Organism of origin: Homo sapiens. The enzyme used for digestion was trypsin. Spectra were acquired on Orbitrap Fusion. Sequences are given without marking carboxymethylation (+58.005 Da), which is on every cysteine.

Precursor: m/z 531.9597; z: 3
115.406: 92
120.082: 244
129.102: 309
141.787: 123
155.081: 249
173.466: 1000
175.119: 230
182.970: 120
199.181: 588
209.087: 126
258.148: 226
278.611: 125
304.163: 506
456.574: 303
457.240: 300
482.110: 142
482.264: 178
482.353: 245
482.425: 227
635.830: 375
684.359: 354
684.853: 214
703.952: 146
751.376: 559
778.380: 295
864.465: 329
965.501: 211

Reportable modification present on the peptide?
No reportable modification.

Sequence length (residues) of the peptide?
The peptide is 14 residues long.

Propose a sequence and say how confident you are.
LLPGFTTLGFKDER
Match confidence: secure

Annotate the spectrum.
  120.082 immonium F
  155.081 int(PG)
  175.119 y1
  199.181 a2
  304.163 y2
  456.574 y12^3
  635.830 y11^2
  684.359 y12^2
  751.376 y6
  864.465 y7
  965.501 y8